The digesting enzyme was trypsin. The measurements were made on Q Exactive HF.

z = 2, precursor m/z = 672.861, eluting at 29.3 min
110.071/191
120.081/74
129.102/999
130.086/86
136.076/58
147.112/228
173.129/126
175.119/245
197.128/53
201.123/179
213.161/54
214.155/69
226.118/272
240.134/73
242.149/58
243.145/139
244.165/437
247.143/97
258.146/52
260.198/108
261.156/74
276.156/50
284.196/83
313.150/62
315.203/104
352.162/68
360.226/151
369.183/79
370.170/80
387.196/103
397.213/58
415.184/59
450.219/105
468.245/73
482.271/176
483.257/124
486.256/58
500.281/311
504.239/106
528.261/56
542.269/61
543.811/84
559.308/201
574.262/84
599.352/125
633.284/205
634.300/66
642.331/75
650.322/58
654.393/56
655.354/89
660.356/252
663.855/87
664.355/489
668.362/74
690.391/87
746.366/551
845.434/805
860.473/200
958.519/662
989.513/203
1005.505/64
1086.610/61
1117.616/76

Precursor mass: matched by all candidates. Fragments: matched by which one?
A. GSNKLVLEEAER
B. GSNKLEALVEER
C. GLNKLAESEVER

The answer is A, GSNKLVLEEAER.

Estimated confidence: high, 99%
Fragment annotation:
175.119 → y1
213.161 → internal LV
243.145 → internal NK
369.183 → b4-H2O
370.170 → b4-NH3
387.196 → b4
482.271 → b5-H2O
483.257 → b5-NH3
500.281 → b5
504.239 → y4
543.811 → y9++
599.352 → b6
633.284 → y5
663.855 → p-H2O++
746.366 → y6
845.434 → y7
958.519 → y8
1086.610 → y9